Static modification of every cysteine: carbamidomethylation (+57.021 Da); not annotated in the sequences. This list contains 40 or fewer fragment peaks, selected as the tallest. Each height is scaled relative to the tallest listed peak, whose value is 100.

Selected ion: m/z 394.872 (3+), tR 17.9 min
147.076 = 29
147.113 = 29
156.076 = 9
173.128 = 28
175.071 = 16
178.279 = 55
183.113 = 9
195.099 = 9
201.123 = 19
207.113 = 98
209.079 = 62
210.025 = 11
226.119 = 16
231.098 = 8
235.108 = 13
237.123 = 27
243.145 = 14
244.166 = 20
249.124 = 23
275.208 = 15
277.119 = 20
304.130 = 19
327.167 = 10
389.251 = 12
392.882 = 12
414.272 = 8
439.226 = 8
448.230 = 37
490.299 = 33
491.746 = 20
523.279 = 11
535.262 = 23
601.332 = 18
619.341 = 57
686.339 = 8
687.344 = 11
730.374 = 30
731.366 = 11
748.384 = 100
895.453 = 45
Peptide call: LSSFEETNKK, near certain
Modified residues: none
Elemental formula: C51H83N13O19
Share of listed intensity explained: 70%
Measured neutral mass: 1181.594 Da
Order taken from the database: none
Fragment annotation: 147.076 internal-SS-28; 147.113 y1; 173.128 a2; 175.071 internal-SS; 183.113 b2-18; 201.123 b2; 207.113 internal-SF-28; 231.098 internal-ET; 235.108 internal-SF; 243.145 internal-NK; 249.124 internal-FE-28; 275.208 y2; 277.119 internal-FE; 389.251 y3; 439.226 y7-18(2+); 448.230 y7(2+); 490.299 y4; 491.746 y8(2+); 535.262 y9(2+); 601.332 y5-18; 619.341 y5; 730.374 y6-18; 748.384 y6; 895.453 y7

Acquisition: The study's record names Homo sapiens and Mus musculus. Conditions of this sample: genotype: JMJD5 wild type. The digest was prepared with trypsin. Measured on Orbitrap Fusion Lumos (HCD).